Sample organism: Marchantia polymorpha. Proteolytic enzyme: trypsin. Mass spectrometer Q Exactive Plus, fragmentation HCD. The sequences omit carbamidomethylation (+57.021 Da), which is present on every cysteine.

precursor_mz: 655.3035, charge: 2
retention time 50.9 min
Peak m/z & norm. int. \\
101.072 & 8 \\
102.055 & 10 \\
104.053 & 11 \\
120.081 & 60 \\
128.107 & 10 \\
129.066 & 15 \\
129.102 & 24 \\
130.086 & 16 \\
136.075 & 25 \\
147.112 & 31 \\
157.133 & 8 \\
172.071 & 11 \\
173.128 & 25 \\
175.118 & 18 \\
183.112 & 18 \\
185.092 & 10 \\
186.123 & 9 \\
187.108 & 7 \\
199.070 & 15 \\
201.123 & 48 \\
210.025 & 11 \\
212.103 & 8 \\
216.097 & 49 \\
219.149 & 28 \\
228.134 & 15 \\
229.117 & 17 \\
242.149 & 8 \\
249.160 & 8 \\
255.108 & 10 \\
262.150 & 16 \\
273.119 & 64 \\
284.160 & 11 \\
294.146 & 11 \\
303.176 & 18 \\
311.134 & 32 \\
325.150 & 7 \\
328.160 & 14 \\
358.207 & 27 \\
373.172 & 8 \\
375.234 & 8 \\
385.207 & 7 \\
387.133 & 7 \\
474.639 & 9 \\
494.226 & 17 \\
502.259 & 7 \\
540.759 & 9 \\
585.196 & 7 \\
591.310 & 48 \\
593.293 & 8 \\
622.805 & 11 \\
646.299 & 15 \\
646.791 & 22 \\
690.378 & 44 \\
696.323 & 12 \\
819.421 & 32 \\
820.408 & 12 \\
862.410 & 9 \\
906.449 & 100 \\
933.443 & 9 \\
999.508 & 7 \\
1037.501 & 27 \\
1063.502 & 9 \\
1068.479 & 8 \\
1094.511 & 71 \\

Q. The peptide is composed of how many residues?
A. 12 residues.

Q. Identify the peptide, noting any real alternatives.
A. TNGMSEVSELSR [0.99]

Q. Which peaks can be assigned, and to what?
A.
102.06: imm(E)
104.05: imm(M)
172.07: internal NG
173.13: internal LS-28
175.12: y1
183.11: internal LS-18
187.11: internal VS
199.07: b2-17
201.12: internal LS
216.10: b2
229.12: internal EV
255.11: b3-18
262.15: y2
273.12: b3
358.21: y3-17
375.23: y3
387.13: b4-17
591.31: y5
646.30: precursor-18^2
646.79: precursor-17^2
690.38: y6
819.42: y7
906.45: y8
1094.51: y10

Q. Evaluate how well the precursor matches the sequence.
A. The theoretical value, m/z 655.3063, yields a relative error of -4.2 ppm.

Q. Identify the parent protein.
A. Btz domain-containing protein (AXG93_3911s1320, A0A176W332), residues 368 to 379.

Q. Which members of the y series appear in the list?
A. y1, y2, y3, y5, y6, y7, y8 and y10.

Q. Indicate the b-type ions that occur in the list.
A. b2 and b3.